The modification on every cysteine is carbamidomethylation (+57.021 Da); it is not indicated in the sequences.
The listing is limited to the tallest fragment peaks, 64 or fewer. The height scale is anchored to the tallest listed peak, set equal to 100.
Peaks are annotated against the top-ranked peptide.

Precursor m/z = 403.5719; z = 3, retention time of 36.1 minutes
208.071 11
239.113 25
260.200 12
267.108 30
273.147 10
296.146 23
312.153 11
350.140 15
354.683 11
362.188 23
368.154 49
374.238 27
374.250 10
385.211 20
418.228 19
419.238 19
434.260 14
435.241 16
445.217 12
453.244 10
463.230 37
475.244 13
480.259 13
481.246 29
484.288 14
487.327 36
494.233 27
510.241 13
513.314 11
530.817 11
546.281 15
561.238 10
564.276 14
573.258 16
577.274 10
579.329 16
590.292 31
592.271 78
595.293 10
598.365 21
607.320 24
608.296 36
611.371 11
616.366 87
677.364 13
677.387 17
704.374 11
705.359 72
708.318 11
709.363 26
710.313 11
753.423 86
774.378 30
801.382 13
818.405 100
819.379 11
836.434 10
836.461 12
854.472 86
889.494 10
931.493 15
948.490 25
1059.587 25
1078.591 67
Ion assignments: 260.200 y2, 374.238 y3, 487.327 y4, 616.366 y5, 753.423 y6, 854.472 y7, 484.288 y8^2+, 598.365 y5-H2O, 836.461 y7-H2O, 1078.591 y9-NH3, 704.374 b6-H2O, 705.359 b6-NH3, 931.493 b8-H2O, 368.154 internal-THE, 480.259 internal-QLTH, 494.233 internal-HEIN
Best hit: IQLTHEINLK
Reliability: confident, 99%
Modifications: none
Intensity explained: 40%

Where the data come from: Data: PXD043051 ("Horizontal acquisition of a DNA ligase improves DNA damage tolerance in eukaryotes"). Organism(s): Adineta vaga. The proteins were cleaved with trypsin. Instrument of acquisition: timsTOF Pro.